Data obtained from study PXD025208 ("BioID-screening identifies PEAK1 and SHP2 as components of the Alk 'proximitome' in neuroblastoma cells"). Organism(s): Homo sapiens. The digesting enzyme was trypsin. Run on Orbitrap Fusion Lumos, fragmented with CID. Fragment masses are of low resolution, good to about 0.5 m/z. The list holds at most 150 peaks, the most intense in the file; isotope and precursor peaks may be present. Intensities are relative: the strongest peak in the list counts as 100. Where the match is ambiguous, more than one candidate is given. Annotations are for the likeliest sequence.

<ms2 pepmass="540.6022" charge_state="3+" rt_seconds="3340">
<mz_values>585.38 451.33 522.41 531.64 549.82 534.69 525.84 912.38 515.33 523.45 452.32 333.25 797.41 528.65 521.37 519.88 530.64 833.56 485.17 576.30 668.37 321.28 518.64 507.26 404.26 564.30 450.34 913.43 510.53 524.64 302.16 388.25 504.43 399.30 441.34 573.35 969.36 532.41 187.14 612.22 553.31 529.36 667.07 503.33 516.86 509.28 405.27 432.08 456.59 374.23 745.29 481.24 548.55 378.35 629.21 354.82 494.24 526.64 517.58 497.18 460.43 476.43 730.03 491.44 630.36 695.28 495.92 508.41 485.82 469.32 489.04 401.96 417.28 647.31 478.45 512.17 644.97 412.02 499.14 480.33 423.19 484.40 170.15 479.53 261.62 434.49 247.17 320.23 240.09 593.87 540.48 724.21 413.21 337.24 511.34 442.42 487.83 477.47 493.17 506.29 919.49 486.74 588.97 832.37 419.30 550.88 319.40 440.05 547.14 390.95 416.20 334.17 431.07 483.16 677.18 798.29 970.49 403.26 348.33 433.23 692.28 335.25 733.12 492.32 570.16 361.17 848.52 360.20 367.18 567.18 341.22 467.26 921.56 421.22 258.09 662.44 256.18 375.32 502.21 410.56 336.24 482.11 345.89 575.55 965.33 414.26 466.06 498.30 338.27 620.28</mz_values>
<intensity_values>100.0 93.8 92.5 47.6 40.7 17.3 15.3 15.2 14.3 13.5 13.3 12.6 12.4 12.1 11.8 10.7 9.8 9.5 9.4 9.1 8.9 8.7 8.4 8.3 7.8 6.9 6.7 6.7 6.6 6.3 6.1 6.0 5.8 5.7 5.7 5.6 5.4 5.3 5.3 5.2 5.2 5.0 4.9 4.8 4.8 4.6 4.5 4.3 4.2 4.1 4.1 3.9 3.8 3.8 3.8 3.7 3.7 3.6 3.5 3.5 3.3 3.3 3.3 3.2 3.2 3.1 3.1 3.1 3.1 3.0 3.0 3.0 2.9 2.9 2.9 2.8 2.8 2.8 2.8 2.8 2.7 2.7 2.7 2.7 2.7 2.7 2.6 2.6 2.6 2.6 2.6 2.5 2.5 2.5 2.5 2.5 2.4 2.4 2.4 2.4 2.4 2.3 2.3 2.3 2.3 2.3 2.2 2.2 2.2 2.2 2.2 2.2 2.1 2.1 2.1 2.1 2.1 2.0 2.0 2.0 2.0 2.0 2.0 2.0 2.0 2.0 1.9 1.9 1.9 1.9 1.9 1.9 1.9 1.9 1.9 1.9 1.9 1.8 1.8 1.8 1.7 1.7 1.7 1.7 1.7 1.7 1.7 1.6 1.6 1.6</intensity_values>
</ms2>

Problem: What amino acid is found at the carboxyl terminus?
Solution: The residue is lysine (K).

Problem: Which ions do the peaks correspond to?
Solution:
451.33	y1 +K[TMTpro]
522.41	y2 +A
553.31	b2 +[TMTpro]-VC[Methylthio]
668.37	b3 +D
797.41	b4 +E
912.38	b5 +D
969.36	b6 +G
485.17	b6²⁺
549.82	b7²⁺ +E
585.38	b8²⁺ +A
576.30	b8-H2O²⁺
452.32	y1 13C
523.45	y2 13C
798.29	b4 13C
913.43	b5 13C
970.49	b6 13C

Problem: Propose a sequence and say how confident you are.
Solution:
1) [TMTpro]-VC[Methylthio]DEDGEAK[TMTpro]	firm

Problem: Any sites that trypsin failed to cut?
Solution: Zero.

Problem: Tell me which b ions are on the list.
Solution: b2, b3, b4, b5, b6, b7 and b8.

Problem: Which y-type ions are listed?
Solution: y1 and y2.

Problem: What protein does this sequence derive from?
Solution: Microtubule-actin cross-linking factor 1, isoforms 6/7 (MACF1, O94854), residues 714 to 722.